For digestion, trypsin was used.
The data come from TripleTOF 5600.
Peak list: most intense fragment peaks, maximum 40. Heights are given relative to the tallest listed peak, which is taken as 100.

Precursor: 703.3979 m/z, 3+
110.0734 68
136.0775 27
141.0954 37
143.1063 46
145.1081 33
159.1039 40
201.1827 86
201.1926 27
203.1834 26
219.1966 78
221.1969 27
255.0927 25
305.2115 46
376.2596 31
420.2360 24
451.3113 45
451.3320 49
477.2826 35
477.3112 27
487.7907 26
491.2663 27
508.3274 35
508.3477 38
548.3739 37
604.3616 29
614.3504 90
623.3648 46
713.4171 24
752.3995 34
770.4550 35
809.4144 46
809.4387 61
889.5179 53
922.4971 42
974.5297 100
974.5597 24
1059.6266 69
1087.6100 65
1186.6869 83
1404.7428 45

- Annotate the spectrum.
  451.3113 [y1 +K[+304.2054]] | 508.3477 [y2 +G] | 623.3648 [y3 +D] | 752.3995 [y4 +E] | 809.4387 [y5 +G] | 922.4971 [y6 +L] | 614.3504 [b3 +[+304.2054]-ATH] | 713.4171 [b4 +V] | 770.4550 [b5 +G] | 974.5297 [b7 +FG] | 1087.6100 [b8 +L] | 1186.6869 [b9 +V] | 110.0734 [immonium H] | 305.2115 [cleaved tag]

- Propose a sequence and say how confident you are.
  1. [+304.2054]-ATHVGFGLVLGEDGK[+304.2054]	99%

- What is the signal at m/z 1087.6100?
  The peak at m/z 1087.6100 is b8: the first 8 residues (ATHVGFGL), charge 1+.

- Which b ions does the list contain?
  b3, b4, b5, b7, b8 and b9.